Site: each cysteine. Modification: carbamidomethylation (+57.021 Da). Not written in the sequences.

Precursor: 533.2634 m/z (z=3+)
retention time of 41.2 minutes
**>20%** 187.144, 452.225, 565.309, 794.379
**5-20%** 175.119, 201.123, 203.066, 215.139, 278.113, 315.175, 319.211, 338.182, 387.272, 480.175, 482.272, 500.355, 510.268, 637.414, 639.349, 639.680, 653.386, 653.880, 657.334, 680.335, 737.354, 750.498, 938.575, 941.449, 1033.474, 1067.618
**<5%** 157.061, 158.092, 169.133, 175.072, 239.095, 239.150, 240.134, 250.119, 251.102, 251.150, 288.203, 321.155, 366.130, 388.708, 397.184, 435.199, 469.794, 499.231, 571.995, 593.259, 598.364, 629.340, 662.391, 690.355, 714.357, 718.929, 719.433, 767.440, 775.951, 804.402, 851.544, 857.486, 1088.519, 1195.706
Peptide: ATSHLFFGGDLNYR 99%
Mods: none
Elemental formula: C73H104N20O21
Theoretical neutral mass: 1596.7685 Da
Cleavages seen: 10 of 13
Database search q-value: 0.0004
Neutral mass: 1596.768 Da
Marked peaks: y1-NH3 (158.09); y1 (175.12); y2-NH3 (321.16); y2 (338.18); b4 (397.18); y3-NH3 (435.20); y3 (452.23); a5 (482.27); b5 (510.27); y4 (565.31); a6 (629.34); b6 (657.33); y5 (680.34); y6 (737.35); y7 (794.38); b7 (804.40); y8 (941.45); b10 (1033.47); y9 (1088.52)

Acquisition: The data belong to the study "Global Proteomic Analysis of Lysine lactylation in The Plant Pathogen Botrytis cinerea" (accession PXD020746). Sample conditions: organism: Botrytis cinerea; strain: B05.10; material: mycelium; genotype: wild type; medium: YEPD; extract: anti-lactyllysine enriched tryptic peptides. Proteins were cut into peptides with trypsin. MS2 spectra: HCD, acquired on Q Exactive HF.